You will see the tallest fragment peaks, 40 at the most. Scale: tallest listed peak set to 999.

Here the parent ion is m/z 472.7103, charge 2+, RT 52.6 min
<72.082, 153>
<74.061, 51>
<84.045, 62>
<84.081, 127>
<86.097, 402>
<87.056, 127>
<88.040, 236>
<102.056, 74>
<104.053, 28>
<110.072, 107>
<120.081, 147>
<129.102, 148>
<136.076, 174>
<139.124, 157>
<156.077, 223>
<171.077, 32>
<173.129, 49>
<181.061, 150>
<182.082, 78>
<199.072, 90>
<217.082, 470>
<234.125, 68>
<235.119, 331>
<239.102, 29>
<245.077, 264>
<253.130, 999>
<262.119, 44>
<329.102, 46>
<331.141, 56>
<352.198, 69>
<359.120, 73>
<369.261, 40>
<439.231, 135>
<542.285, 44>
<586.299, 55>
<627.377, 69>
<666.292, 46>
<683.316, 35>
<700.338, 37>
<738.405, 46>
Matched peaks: 156.077 y1, 253.130 y2, 352.198 y3, 439.231 y4, 586.299 y5, 700.338 y6, 245.077 b2, 359.120 b3, 235.119 y2-H2O, 683.316 y6-NH3, 88.040 a1, 217.082 a2, 234.125 internal-NF-CO, 262.119 internal-NF, 72.082 immonium V, 84.045 immonium E-H2O, 87.056 immonium N, 102.056 immonium E, 110.072 immonium H, 120.081 immonium F
Matches:
* DENFSVPH	0.99
Taxon: Homo sapiens
Residues the ladder does not order: D1-E2

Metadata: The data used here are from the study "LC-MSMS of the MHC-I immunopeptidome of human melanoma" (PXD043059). The sample material stems from Homo sapiens. Conditions of this sample: extract: MHC class I immunoprecipitated peptides. Proteolytic digestion was not part of the sample preparation. The spectra were recorded on orbitrap.